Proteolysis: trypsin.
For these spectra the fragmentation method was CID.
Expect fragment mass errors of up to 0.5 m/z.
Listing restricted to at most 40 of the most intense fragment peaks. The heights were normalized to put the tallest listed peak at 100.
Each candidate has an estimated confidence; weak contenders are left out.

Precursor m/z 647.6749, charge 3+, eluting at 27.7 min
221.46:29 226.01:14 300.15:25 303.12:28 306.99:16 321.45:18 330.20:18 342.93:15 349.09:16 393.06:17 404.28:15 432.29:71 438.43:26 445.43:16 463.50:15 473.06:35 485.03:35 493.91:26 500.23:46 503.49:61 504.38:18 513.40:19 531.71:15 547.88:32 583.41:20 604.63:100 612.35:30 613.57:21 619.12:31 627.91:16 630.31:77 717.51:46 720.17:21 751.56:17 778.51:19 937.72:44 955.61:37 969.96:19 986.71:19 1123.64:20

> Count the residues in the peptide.
Residues: 21.

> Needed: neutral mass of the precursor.
From (m/z − 1.00728) × 3 we get 1940.003 Da.

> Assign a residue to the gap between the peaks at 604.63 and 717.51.
The observed gap, 112.88, agrees with the residue mass of leucine or isoleucine (L/I), 113.08.

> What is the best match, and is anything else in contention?
GGGGTVALDNLPATLTAEGAR (99%)

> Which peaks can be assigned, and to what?
| m/z | ion |
|---|---|
| 303.12 | y3 or y6++ |
| 330.20 | b5 |
| 432.29 | y4 |
| 445.43 | y9++ |
| 493.91 | y10++ |
| 500.23 | b7 |
| 503.49 | y5 |
| 504.38 | y5 iso1 |
| 604.63 | y6 |
| 717.51 | y7 |
| 720.17 | b16++ |
| 955.61 | b11 |
| 986.71 | y10 |
| 1123.64 | b13 |

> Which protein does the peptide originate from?
Htaa domain-containing protein (SLIV_26365, A0ABM5R6R1), residues 163 to 183.

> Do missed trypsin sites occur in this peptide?
No missed sites.

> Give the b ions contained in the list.
b5, b7, b11, b13 and b16.

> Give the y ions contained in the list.
y4, y5, y6, y7, y9 and y10.